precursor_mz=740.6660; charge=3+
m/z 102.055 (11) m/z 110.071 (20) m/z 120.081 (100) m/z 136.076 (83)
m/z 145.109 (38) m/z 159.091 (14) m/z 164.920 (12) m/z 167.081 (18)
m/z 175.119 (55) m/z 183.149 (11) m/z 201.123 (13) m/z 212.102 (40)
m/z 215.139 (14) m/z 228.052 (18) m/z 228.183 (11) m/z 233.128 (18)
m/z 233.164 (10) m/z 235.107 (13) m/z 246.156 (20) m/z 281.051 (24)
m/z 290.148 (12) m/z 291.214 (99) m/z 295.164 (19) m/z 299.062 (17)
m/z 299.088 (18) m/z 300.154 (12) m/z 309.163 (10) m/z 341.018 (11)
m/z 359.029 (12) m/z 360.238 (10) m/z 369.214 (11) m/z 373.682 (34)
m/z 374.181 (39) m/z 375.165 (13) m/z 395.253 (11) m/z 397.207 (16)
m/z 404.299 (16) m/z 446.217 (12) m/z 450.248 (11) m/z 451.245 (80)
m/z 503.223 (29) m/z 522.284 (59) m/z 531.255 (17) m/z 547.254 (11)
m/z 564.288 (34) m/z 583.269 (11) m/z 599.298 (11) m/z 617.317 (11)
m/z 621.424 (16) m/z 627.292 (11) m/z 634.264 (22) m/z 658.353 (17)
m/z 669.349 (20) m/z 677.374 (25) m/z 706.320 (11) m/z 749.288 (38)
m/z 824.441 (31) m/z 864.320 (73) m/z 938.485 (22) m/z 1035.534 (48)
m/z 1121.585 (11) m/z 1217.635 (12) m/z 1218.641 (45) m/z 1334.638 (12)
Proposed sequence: (itraq4)-NDEMDDFSSPNFINQFR (very high)
Molecular formula: C93[13C]3H138N25[15N]O33S | Error: +2.3 ppm | Share of listed intensity explained: 36% | Backbone bonds with an ion: 12 of 16 | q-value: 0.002 | Observed mass: 2218.976 Da | Peptide ends: one end was not made by the enzyme | Residues whose order the peaks leave open: N1-D2, F7-S9, Q15-F16
Peak identities: {"102.055": "imm(E)", "120.081": "imm(F)", "145.109": "cleaved tag", "175.119": "y1+", "374.181": "b2+", "450.248": "y3+", "503.223": "b3+", "564.288": "y4+", "634.264": "b4+", "677.374": "y5+", "749.288": "b5+", "824.441": "y6+", "864.320": "b6+", "938.485": "y7+", "1035.534": "y8+"}

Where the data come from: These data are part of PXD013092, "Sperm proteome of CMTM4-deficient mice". The sample was obtained from Mus musculus. Conditions of this sample: material: sperm; itraq mix: Cmtm4 knockout and wild type. Proteins were cut into peptides with trypsin. The instrument used was Q Exactive.